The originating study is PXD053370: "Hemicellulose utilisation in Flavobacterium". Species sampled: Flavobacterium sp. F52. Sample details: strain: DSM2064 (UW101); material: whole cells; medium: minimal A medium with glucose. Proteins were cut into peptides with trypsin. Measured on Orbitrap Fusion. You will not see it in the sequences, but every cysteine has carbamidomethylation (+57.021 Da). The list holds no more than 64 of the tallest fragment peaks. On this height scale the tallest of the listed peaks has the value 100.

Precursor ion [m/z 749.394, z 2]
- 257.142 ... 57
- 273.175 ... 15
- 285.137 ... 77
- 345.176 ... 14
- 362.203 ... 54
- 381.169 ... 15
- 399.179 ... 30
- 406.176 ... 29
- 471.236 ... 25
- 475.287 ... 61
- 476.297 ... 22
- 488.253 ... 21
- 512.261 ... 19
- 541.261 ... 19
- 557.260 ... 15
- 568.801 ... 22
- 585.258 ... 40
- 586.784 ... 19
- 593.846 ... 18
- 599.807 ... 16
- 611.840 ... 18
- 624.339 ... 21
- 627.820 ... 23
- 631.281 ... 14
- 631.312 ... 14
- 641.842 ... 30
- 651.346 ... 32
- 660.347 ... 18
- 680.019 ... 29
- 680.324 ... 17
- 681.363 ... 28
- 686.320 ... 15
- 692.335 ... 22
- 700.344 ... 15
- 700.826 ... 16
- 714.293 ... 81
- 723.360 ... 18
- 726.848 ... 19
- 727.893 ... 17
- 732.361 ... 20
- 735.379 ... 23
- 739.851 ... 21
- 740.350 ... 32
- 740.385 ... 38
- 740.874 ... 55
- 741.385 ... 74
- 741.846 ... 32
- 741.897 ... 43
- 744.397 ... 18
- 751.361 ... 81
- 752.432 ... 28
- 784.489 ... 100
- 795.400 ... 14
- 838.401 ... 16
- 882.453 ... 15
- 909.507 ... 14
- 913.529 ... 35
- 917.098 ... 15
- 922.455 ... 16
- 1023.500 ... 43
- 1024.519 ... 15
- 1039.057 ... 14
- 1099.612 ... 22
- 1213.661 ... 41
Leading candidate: HFNWEPIVLQSK
Match probability: 99%
Formula: C71H104N18O18; Intensity explained: 46%; Bond coverage: 7 of 11; Precursor neutral mass: 1496.773 Da; Order taken from the database: H1-F2, I7-V8, Q10-K12
Annotated peaks: y3 = 362.203, y4 = 475.287, y7 = 784.489, y8 = 913.529, y9 = 1099.612, y10 = 1213.661, b2 = 285.137, b3 = 399.179, b4 = 585.258, b5 = 714.293, b6 2+ = 406.176, b8 = 1023.500, b8 2+ = 512.261, b9 2+ = 568.801, y3-NH3 = 345.176, b3-H2O = 381.169, a2 = 257.142, a4 = 557.260, prec-H2O 2+ = 740.385, prec-NH3 2+ = 740.874